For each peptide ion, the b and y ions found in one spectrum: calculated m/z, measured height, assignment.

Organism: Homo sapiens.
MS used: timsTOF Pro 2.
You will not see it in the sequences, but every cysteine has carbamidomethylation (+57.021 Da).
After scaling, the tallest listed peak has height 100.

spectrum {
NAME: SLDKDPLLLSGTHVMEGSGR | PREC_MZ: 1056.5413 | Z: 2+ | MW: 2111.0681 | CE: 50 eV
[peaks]
* x: 444.245; height: 82; assignment: b_4
* x: 559.272; height: 100; assignment: b_5
* x: 769.409; height: 22; assignment: b_7
* x: 872.404; height: 21; assignment: y_8
* x: 882.493; height: 61; assignment: b_8
* x: 995.577; height: 38; assignment: b_9
* x: 1030.474; height: 22; assignment: y_10
* x: 1117.505; height: 33; assignment: y_11
* x: 1230.590; height: 32; assignment: y_12
* x: 1553.810; height: 16; assignment: y_15
}

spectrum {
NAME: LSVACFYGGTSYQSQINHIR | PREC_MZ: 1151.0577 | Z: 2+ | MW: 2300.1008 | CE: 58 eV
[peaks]
* x: 300.192; height: 100; assignment: b_3
* x: 371.229; height: 68; assignment: b_4
* x: 425.262; height: 34; assignment: y_3
* x: 531.260; height: 30; assignment: b_5
* x: 539.305; height: 30; assignment: y_4
* x: 780.448; height: 20; assignment: y_6
* x: 867.480; height: 21; assignment: y_7
* x: 995.538; height: 36; assignment: y_8
* x: 1056.482; height: 32; assignment: b_10
* x: 1158.601; height: 20; assignment: y_9
* x: 1403.703; height: 36; assignment: y_12
* x: 1460.724; height: 42; assignment: y_13
* x: 1623.787; height: 4; assignment: y_14
}

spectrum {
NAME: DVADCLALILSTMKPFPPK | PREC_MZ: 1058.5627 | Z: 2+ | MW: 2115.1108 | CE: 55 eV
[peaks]
* x: 341.218; height: 100; assignment: y_3
* x: 401.167; height: 83; assignment: b_4
* x: 561.197; height: 21; assignment: b_5
* x: 585.340; height: 51; assignment: y_5
* x: 674.281; height: 60; assignment: b_6
* x: 713.434; height: 17; assignment: y_6
* x: 745.319; height: 49; assignment: b_7
* x: 858.403; height: 40; assignment: b_8
* x: 971.487; height: 42; assignment: b_9
* x: 1032.555; height: 39; assignment: y_9
* x: 1145.639; height: 26; assignment: y_10
* x: 1258.723; height: 46; assignment: y_11
* x: 1555.928; height: 16; assignment: y_14
}

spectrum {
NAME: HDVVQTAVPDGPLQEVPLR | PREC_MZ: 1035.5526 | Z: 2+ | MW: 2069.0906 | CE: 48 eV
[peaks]
* x: 352.162; height: 46; assignment: b_3
* x: 451.230; height: 18; assignment: b_4
* x: 579.289; height: 40; assignment: b_5
* x: 680.336; height: 54; assignment: b_6
* x: 741.425; height: 67; assignment: y_6
* x: 751.373; height: 44; assignment: b_7
* x: 850.442; height: 100; assignment: b_8
* x: 947.495; height: 27; assignment: b_9
* x: 1008.584; height: 33; assignment: y_9
* x: 1062.521; height: 41; assignment: b_10
* x: 1119.543; height: 20; assignment: b_11
* x: 1220.663; height: 75; assignment: y_11
* x: 1390.769; height: 29; assignment: y_13
* x: 1491.817; height: 13; assignment: y_14
}

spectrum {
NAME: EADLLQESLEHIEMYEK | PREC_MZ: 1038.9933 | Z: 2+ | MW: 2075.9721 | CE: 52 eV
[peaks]
* x: 276.155; height: 100; assignment: y_2
* x: 316.114; height: 41; assignment: b_3
* x: 429.198; height: 77; assignment: b_4
* x: 439.219; height: 45; assignment: y_3
* x: 542.282; height: 31; assignment: b_5
* x: 570.259; height: 84; assignment: y_4
* x: 670.341; height: 39; assignment: b_6
* x: 699.302; height: 40; assignment: y_5
* x: 799.383; height: 19; assignment: b_7
* x: 812.386; height: 55; assignment: y_6
* x: 886.415; height: 29; assignment: b_8
* x: 949.445; height: 46; assignment: y_7
* x: 1078.487; height: 22; assignment: y_8
* x: 1191.571; height: 40; assignment: y_9
* x: 1265.601; height: 47; assignment: b_11
* x: 1278.604; height: 26; assignment: y_10
* x: 1407.646; height: 74; assignment: y_11
* x: 1535.705; height: 42; assignment: y_12
}

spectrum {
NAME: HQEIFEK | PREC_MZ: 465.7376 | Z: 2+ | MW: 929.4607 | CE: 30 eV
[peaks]
* x: 395.167; height: 100; assignment: b_3
* x: 423.224; height: 86; assignment: y_3
* x: 508.251; height: 55; assignment: b_4
* x: 536.308; height: 51; assignment: y_4
* x: 655.320; height: 58; assignment: b_5
* x: 665.350; height: 67; assignment: y_5
* x: 784.362; height: 29; assignment: b_6
* x: 793.409; height: 80; assignment: y_6
}

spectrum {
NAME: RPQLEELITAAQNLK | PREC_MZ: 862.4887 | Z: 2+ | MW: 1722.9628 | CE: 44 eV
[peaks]
* x: 502.298; height: 60; assignment: y_4
* x: 644.373; height: 100; assignment: y_6
* x: 745.420; height: 52; assignment: y_7
* x: 753.389; height: 44; assignment: b_6
* x: 866.473; height: 93; assignment: b_7
* x: 979.557; height: 47; assignment: b_8
* x: 1080.605; height: 50; assignment: b_9
* x: 1151.642; height: 62; assignment: b_10
* x: 1222.679; height: 88; assignment: b_11
* x: 1350.738; height: 49; assignment: b_12
* x: 1464.781; height: 22; assignment: b_13
}

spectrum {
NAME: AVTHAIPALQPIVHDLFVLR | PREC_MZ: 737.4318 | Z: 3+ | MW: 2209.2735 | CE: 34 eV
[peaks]
* x: 387.271; height: 35; assignment: y_3
* x: 409.219; height: 72; assignment: b_4
* x: 450.259; height: 68; assignment: y_7^2+
* x: 480.257; height: 56; assignment: b_5
* x: 499.793; height: 79; assignment: y_8^2+
* x: 534.340; height: 33; assignment: y_4
* x: 593.341; height: 57; assignment: b_6
* x: 604.861; height: 68; assignment: y_10^2+
* x: 647.424; height: 49; assignment: y_5
* x: 725.432; height: 54; assignment: y_12^2+
* x: 761.430; height: 36; assignment: b_8
* x: 762.451; height: 54; assignment: y_6
* x: 809.477; height: 100; assignment: y_14^2+
* x: 866.019; height: 54; assignment: y_15^2+
* x: 874.515; height: 36; assignment: b_9
* x: 899.510; height: 45; assignment: y_7
* x: 998.578; height: 39; assignment: y_8
* x: 1002.573; height: 54; assignment: b_10
* x: 1111.662; height: 45; assignment: y_9
* x: 1311.778; height: 29; assignment: b_13
}

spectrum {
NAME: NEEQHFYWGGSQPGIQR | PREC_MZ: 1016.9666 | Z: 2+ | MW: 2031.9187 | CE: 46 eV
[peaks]
* x: 501.194; height: 69; assignment: b_4
* x: 570.336; height: 75; assignment: y_5
* x: 785.321; height: 7; assignment: b_6
* x: 899.469; height: 36; assignment: y_9
* x: 1085.549; height: 100; assignment: y_10
* x: 1134.464; height: 26; assignment: b_8
* x: 1395.680; height: 50; assignment: y_12
}

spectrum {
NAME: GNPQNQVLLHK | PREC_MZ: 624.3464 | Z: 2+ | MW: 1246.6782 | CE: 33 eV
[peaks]
* x: 510.340; height: 100; assignment: y_4
* x: 609.408; height: 70; assignment: y_5
* x: 639.284; height: 84; assignment: b_6
* x: 737.467; height: 72; assignment: y_6
* x: 851.437; height: 23; assignment: b_8
* x: 851.510; height: 58; assignment: y_7
}